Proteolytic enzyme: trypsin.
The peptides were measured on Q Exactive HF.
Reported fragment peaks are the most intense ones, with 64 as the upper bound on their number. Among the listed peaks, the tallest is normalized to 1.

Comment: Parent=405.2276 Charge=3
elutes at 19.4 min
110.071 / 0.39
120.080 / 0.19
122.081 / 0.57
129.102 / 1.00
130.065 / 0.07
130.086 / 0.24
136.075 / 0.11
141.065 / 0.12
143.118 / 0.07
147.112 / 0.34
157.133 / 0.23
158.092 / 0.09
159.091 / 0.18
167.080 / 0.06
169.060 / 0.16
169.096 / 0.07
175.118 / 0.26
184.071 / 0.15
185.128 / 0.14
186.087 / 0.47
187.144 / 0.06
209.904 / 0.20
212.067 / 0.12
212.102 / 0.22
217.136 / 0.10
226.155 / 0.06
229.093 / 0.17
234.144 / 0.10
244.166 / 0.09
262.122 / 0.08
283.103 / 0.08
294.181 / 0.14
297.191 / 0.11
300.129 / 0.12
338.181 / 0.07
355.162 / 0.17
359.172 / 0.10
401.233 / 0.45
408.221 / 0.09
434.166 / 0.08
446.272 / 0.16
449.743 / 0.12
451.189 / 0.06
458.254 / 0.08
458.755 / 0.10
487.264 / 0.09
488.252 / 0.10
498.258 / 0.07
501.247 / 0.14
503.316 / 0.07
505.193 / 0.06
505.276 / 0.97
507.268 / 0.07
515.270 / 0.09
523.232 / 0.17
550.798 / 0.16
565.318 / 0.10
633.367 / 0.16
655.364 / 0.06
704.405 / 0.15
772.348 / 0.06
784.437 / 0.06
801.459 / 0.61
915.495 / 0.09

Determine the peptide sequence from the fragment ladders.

The precursor sits at m/z 405.2276 with charge 3+, so the neutral mass is 1212.661 Da.

Series: y; read from: C-terminus; start: water plus a proton (19.018):
y1 147.112: +128.094 = K
y2 294.181: +147.069 = F
y3 408.221: +114.040 = N
y4 505.276: +97.055 = P
y5 633.367: +128.091 = K
y6 704.405: +71.038 = A
y7 801.459: +97.054 = P
y8 915.495: +114.036 = N
MH+ exceeds the last y ion by 298.17, corresponding to an unread stretch

What the steps support is <gap 298.17>NPAKPNFK; they leave the rest open.

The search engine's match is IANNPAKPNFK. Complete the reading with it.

298.17: IAN, 298.164 by calculation
The peptide's calculated mass is 1212.662 Da.

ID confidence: 99%
Fragment annotation: imm F at 120.08, y1-H2O at 129.10, y1-NH3 at 130.09, y1 at 147.11, a2 at 157.13, b2 at 185.13, y2 at 294.18, internal PAK at 297.19, internal ANN at 300.13, internal PNF at 359.17, y7²⁺ at 401.23, y3 at 408.22, y8-NH3²⁺ at 449.74, y8²⁺ at 458.25, y4-H2O at 487.26, y4-NH3 at 488.25, y4 at 505.28, y9²⁺ at 515.27, y10²⁺ at 550.80, y5 at 633.37, y6 at 704.41, y7-NH3 at 784.44, y7 at 801.46, y8 at 915.50